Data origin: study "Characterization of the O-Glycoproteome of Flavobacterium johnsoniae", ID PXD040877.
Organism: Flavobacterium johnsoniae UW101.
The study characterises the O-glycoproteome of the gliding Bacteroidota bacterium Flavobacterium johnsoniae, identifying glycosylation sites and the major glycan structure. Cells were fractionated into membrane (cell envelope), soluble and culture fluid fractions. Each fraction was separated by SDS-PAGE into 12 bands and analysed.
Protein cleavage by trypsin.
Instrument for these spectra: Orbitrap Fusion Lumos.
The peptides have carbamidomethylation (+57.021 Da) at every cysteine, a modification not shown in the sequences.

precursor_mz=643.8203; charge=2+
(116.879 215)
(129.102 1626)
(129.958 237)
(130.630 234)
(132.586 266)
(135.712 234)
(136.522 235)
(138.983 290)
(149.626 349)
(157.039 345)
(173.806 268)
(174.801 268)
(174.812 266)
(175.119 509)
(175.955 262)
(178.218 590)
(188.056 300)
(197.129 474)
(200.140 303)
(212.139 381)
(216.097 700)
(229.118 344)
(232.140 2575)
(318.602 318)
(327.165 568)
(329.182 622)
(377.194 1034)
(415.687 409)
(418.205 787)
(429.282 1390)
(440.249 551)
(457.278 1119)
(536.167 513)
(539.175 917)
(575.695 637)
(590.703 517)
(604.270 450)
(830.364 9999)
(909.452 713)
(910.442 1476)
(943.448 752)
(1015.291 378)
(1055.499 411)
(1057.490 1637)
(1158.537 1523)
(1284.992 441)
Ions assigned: y1 (175.119), y2 (232.140), y4 (418.205), y6 (604.270), y8 (830.364), y8++ (415.687), y9 (943.448), y10 (1057.490), y11 (1158.537), b4 (457.278), b10 (1055.499), b2-H2O (212.139), b3-NH3 (327.165), b4-NH3 (440.249), a4 (429.282), int. TN (216.097), int. TNI (329.182)
Putative peptide: KTNIPEADADGR (0.99)
Modifications: none
Elemental formula: C52H87N17O21
Precursor error: -0.2 ppm
Source protein: Uncharacterized protein (Fjoh_2059, A5FI83)
Residues the ladder does not order: P5-E6, A7-D8, A9-D10